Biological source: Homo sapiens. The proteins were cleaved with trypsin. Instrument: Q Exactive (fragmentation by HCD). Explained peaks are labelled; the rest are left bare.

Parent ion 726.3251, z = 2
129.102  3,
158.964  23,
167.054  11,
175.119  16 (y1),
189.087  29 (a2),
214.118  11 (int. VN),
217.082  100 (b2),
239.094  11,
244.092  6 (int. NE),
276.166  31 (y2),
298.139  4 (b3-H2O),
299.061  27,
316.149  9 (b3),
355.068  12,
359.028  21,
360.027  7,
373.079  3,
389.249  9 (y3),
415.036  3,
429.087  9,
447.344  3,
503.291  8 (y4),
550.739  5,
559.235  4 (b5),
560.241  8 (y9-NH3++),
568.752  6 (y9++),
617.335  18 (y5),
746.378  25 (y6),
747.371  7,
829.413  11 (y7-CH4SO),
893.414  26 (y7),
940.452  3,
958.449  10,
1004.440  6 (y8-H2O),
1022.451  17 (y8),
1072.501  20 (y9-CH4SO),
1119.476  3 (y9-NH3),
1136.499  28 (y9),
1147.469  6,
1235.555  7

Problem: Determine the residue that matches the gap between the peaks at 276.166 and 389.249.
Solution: The peaks are 113.083 apart, matching leucine or isoleucine (L/I) with residue mass 113.084.

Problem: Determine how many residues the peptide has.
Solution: Peptide length = 12 residues.

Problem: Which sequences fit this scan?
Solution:
  SEVNEM[Oxidation]ENNLTR - 99%

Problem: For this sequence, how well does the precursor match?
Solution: Calculated m/z: 726.3252; error: -0.1 ppm.

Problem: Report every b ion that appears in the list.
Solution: b2, b3 and b5.